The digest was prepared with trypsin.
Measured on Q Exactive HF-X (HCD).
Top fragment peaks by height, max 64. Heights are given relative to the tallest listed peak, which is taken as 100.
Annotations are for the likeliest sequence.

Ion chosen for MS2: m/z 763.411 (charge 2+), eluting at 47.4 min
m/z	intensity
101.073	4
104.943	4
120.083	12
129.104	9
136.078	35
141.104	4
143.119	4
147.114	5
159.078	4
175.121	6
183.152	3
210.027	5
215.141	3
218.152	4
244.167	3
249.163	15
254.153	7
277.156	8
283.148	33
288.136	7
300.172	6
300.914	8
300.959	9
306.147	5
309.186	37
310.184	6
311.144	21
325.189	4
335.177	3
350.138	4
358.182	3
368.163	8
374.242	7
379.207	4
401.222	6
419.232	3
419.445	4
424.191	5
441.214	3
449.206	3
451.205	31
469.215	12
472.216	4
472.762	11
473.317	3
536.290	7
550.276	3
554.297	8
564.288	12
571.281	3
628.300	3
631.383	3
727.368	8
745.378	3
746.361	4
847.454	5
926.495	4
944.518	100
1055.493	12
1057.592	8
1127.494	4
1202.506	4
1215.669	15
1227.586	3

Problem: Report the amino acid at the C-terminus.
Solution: K, that is, lysine.

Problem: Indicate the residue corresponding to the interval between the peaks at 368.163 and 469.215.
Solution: Taking the difference yields 101.052, in agreement with threonine (T), residue mass 101.048.

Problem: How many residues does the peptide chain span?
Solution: 15 residues in total.

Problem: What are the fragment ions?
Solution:
147.114: y1
218.152: y2
374.242: y4
473.317: y5
631.383: y7
847.454: y9
944.518: y10
472.762: y10^2
1057.592: y11
1215.669: y13
311.144: b2
368.163: b3
469.215: b4
129.104: y1-H2O
926.495: y10-H2O
451.205: b4-H2O
564.288: b5-H2O
283.148: a2
441.214: a4
159.078: int(GT)
215.141: int(TI)
288.136: int(FGT-H2O)
306.147: int(FGT)
419.232: int(FGTI)
571.281: int(PTDSAV)
120.083: imm F
136.078: imm Y

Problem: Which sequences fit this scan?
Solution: YFGTIPTDSAVGVAK (0.99)

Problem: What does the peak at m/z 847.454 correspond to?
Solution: The annotation at m/z 847.454 is y9, which stands for the last 9 residues (TDSAVGVAK), charge 1+.

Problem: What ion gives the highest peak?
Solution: The signal at m/z 944.518 corresponds to y10, namely the last 10 residues (PTDSAVGVAK), charge 1+.

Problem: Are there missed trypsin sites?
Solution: No missed sites.